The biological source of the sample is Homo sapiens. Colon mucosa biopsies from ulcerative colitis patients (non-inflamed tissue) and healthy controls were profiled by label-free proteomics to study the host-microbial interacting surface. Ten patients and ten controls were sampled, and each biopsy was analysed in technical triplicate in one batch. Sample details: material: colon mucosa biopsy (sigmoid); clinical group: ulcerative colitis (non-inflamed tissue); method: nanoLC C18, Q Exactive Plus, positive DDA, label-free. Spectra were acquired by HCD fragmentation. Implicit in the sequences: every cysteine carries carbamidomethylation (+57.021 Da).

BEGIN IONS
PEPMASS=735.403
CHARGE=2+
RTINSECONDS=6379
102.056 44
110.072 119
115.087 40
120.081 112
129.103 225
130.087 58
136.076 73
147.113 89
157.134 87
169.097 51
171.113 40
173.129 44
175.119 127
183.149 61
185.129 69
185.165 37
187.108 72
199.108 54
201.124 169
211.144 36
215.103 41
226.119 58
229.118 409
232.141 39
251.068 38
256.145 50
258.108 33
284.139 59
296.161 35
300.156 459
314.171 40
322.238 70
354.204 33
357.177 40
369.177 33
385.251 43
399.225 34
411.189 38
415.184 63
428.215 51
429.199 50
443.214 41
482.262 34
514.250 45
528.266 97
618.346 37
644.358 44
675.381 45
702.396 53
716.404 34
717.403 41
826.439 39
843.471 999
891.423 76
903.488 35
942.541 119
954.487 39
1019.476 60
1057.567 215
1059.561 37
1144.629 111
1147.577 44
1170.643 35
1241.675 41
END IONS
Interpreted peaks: {"imm. E": 102.056, "internal-AI-CO": 157.134, "internal-PA": 169.097, "internal-LG": 171.113, "y1": 175.119, "internal-AI": 185.129, "internal-DV-CO": 187.108, "a2": 201.124, "internal-DV": 215.103, "internal-PAG": 226.119, "b2": 229.118, "y2": 232.141, "internal-EAI-H2O": 296.161, "b3": 300.156, "internal-EAI": 314.171, "internal-AIDV": 399.225, "internal-EAID": 429.199, "b5": 528.266, "y7": 675.381, "y9-NH3": 826.439, "y9": 843.471, "y10": 942.541, "y11": 1057.567, "y12": 1170.643, "y13": 1241.675}
Top hit: VEAIDVPAGTATLGR
Match confidence: 99%
Alternatives: nothing close
PTMs: none
Calculated monoisotopic mass: 1468.7886 Da
Share of listed intensity explained: 60%
Cleavages seen: 8 of 14
From protein: Integrin beta-4 (ITGB4, P16144)
Organism: Homo sapiens
Order not shown by the fragments: V1-E2, P7-A8, G9-L13